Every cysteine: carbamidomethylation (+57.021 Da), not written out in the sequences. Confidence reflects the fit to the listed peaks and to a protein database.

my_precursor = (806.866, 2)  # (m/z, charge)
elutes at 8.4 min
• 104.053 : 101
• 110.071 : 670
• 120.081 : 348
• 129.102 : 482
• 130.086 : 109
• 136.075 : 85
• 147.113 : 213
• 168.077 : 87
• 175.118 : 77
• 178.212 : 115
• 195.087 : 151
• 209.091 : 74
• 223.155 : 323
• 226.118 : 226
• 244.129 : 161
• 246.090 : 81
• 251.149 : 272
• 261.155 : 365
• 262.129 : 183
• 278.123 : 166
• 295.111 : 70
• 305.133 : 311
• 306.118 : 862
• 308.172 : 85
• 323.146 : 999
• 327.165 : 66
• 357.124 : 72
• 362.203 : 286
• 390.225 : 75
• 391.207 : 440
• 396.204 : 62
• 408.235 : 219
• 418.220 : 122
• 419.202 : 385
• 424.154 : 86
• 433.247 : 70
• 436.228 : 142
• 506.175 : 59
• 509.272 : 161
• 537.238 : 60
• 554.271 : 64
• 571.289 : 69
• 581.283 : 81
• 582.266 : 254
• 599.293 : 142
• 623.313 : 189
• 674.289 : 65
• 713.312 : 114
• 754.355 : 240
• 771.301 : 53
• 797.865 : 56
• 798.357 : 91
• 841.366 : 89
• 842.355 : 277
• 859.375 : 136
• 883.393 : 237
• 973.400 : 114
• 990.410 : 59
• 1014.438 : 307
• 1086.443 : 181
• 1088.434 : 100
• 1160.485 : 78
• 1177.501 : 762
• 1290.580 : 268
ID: QGHIYMEMNFTNK (secure)
Modified residues: none
Formula: C70H105N19O21S2
Theoretical neutral mass: 1611.7174 Da
Intensity explained: 83%
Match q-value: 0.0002
Observed mass: 1611.717 Da
Residues whose order the peaks leave open: Q1-H3
Peak annotations: 147.113: y1; 261.155: y2; 362.203: y3; 509.272: y4; 623.313: y5; 754.355: y6; 883.393: y7; 1014.438: y8; 1177.501: y9; 1290.580: y10; 323.146: b3; 436.228: b4; 599.293: b5; 859.375: b7; 990.410: b8; 129.102: y1-18; 130.086: y1-17; 244.129: y2-17; 168.077: b2-18; 305.133: b3-18; 306.118: b3-17; 418.220: b4-18; 419.202: b4-17; 581.283: b5-18; 582.266: b5-17; 713.312: b6-17; 841.366: b7-18; 842.355: b7-17; 1086.443: b9-18; 408.235: a4; 797.865: prec-18(2+); 798.357: prec-17(2+); 195.087: int(GH); 223.155: int(HI-28); 246.090: int(MN); 251.149: int(HI); 295.111: int(YM); 308.172: int(GHI); 424.154: int(YME); 506.175: int(MEMN); 537.238: int(IYME); 104.053: immonium M; 110.071: immonium H; 120.081: immonium F; 136.075: immonium Y

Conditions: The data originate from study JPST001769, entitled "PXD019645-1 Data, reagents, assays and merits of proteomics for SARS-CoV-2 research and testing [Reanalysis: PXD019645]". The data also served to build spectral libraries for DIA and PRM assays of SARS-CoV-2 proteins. Enzyme: trypsin. MS/MS acquired on Orbitrap Fusion Lumos.